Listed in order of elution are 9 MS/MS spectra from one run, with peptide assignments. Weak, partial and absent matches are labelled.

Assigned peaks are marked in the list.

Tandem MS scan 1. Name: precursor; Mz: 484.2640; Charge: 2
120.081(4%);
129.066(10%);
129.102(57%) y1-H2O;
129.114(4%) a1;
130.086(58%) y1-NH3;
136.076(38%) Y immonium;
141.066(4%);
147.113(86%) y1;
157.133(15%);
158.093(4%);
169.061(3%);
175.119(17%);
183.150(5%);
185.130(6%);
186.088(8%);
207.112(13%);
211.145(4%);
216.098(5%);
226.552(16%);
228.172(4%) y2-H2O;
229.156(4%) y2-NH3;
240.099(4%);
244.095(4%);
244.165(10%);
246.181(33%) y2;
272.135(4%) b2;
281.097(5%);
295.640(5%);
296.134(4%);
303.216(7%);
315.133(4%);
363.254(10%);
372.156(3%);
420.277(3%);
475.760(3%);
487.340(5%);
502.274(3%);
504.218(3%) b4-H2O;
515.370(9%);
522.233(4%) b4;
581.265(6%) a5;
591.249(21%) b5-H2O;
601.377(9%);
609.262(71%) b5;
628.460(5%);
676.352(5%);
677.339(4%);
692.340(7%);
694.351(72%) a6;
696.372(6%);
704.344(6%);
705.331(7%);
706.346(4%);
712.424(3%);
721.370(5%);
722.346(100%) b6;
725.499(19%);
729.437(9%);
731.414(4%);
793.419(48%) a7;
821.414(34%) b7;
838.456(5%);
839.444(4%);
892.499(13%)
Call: RDYSSIVK [98%]
Mods: none
Protein: Membrane protein insertase YidC (yidC, A0ABX5QRQ3)
Neutral mass: 966.513 Da
Order taken from the database: R1-D2, Y3-S4

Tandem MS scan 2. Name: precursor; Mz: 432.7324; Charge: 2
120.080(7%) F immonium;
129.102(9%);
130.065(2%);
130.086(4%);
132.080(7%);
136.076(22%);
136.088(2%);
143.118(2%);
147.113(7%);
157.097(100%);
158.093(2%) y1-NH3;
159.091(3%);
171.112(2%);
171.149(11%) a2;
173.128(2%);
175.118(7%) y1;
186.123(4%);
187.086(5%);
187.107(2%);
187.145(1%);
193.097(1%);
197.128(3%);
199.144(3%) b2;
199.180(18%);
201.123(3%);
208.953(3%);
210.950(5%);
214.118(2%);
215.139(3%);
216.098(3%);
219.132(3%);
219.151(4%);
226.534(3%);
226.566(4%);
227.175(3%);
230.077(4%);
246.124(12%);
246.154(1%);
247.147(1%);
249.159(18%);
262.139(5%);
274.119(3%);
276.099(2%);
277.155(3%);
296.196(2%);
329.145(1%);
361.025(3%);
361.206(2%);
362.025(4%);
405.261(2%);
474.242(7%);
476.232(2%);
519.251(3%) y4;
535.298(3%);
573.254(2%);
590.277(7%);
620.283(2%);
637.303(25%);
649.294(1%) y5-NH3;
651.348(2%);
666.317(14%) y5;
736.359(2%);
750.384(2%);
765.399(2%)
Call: VVFTNER [55%]
Neutral mass: 863.450 Da

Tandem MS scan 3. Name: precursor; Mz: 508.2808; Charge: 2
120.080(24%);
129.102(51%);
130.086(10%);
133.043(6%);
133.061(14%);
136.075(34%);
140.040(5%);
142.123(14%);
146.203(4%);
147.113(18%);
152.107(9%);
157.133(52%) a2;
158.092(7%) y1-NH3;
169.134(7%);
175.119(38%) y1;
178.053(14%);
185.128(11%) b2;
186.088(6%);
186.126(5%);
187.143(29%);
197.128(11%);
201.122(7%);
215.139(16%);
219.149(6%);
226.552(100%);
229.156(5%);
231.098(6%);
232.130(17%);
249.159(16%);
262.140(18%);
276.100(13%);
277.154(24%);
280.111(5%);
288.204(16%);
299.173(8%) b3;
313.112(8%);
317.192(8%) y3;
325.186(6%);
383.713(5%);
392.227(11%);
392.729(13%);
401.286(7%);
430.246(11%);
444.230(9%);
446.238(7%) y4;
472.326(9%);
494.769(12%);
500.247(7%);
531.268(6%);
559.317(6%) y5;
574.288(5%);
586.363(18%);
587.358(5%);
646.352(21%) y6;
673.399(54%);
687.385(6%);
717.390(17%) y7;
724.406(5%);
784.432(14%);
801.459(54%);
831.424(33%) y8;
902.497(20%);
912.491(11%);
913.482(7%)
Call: ALNASIEAAR [99%]
Mods: none
Protein: Chemotaxis protein (CBS1_00605, A0ABX5QQD9)
Neutral mass: 1014.547 Da
Order taken from the database: A1-L2

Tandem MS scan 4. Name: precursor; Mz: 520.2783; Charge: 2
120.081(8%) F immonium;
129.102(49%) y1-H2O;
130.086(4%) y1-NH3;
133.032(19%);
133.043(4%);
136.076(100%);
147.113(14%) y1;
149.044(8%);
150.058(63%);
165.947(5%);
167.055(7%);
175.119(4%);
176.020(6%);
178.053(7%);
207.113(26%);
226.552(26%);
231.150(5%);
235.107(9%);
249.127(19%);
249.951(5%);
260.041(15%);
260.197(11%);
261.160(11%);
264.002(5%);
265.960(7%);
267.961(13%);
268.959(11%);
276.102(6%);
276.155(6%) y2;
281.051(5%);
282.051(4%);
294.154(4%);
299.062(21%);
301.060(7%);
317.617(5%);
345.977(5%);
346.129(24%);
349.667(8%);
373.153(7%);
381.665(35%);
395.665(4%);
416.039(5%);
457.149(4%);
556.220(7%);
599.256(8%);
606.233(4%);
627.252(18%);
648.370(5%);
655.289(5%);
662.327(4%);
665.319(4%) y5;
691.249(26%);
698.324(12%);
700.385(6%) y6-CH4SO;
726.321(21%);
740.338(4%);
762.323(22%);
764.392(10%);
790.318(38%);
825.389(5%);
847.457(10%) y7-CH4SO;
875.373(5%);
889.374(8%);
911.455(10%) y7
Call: KFVEIM(ox)EK [80%]
Neutral mass: 1038.542 Da

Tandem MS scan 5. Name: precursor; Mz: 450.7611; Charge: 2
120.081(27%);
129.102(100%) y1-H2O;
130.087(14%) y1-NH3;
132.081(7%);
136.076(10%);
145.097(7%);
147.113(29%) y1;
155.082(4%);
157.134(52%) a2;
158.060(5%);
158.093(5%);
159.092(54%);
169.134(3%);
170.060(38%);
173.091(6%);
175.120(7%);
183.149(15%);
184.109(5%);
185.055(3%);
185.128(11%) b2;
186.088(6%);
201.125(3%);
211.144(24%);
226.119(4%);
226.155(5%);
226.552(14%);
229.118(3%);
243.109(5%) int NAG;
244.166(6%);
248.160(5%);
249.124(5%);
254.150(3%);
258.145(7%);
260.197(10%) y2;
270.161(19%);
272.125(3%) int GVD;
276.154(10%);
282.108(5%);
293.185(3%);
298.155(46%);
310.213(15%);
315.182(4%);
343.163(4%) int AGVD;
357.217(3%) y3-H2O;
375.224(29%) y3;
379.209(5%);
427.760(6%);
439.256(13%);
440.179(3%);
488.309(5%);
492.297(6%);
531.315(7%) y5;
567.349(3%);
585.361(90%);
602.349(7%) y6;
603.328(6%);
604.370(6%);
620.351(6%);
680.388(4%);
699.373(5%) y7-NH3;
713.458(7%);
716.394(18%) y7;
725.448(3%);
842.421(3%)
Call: AINAGVDLK [99%]
Mods: none
Protein: Beta-glucosidase (CBS1_08175, A0ABX5QTI7)
Neutral mass: 899.508 Da
Order taken from the database: A1-I2, G5-V6

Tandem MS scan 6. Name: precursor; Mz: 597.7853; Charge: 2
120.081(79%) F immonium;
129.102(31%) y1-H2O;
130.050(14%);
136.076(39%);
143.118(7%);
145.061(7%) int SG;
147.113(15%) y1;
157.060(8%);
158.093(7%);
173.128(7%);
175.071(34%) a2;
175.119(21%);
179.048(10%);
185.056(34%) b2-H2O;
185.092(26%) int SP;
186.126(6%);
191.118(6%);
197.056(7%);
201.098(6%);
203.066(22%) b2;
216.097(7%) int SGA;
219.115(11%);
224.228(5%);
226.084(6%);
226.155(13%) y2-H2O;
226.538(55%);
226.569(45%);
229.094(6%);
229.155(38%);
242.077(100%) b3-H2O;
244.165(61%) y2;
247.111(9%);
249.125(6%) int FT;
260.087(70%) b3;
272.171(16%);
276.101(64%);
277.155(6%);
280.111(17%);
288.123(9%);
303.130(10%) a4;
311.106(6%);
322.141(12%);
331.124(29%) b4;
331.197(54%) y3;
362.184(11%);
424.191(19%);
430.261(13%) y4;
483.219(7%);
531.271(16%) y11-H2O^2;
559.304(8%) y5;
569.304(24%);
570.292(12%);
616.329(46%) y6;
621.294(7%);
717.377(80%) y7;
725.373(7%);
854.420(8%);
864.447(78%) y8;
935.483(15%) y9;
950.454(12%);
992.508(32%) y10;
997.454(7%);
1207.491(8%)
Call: DSGAFTGEVSPK [99%]
Mods: none
Protein: Triosephosphate isomerase (tpiA, A0ABX5QTV0)
Neutral mass: 1193.556 Da
Order taken from the database: D1-S2

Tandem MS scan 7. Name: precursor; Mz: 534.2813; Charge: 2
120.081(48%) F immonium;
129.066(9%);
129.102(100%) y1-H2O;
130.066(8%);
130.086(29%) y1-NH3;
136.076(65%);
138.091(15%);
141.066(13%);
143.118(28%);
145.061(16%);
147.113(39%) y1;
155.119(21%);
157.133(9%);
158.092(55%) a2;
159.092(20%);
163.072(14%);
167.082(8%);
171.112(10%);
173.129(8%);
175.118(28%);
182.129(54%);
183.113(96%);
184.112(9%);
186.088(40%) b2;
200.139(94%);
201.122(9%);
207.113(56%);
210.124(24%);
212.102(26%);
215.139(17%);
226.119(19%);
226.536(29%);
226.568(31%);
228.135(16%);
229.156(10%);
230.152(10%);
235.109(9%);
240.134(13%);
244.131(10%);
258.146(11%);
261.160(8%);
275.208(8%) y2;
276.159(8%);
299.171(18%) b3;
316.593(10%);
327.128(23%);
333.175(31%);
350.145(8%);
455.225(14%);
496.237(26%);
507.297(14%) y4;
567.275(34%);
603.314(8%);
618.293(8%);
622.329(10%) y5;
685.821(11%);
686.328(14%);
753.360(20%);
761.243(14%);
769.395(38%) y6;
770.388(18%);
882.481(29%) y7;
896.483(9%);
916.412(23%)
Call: NALFDMTKK [99%]
Mods: none
Protein: glutamate formimidoyltransferase (ftcD, A0ABX5QQN5)
Neutral mass: 1066.548 Da
Order taken from the database: N1-A2, M6-T7

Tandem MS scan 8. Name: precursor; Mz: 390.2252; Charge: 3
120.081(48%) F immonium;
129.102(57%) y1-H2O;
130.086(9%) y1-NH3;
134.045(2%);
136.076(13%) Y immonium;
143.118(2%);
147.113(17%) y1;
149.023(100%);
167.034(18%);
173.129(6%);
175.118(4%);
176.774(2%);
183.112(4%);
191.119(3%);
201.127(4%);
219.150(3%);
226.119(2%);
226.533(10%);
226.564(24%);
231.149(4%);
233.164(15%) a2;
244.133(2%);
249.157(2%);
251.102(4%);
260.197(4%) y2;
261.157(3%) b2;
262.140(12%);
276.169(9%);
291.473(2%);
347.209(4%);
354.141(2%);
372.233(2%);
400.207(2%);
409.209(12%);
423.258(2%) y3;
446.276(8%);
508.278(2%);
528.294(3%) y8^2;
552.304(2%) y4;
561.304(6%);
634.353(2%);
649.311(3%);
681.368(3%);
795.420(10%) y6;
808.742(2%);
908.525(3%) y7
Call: IFIDKEYLK [98%]
Mods: none
Protein: GGDEF domain-containing protein (CBS1_02110, A0ABX5QQD4)
Neutral mass: 1167.654 Da
Order taken from the database: D4-K5

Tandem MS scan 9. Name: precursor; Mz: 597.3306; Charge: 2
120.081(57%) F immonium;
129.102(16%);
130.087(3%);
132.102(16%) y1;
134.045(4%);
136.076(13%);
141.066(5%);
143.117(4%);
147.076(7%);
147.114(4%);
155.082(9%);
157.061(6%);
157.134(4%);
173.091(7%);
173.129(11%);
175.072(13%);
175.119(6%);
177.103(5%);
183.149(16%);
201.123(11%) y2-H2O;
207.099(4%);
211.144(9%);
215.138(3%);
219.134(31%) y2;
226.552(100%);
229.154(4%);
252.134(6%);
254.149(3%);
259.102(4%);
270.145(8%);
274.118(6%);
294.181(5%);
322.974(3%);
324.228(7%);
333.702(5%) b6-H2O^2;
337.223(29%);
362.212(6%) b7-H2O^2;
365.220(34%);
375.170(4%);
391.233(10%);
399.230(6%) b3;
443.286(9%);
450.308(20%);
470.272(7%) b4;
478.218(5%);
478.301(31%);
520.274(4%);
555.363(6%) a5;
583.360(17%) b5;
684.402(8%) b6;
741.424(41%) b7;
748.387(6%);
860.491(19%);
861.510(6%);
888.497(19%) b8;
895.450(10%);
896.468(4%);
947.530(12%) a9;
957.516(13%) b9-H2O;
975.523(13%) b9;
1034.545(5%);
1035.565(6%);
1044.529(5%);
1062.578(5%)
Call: RIEAITGFSSL [99%]
Mods: none
Protein: Alanine--tRNA ligase (alaS, A0AAE5XBR6)
Neutral mass: 1192.647 Da
Order taken from the database: R1-E3

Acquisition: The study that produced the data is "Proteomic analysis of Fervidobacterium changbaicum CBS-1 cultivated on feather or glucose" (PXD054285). Sample organism: Fervidobacterium changbaicum. Sample conditions: strain: CBS-1; genome: CP026721. The proteins underwent trypsin digestion. Spectra were acquired on Orbitrap Exploris 480.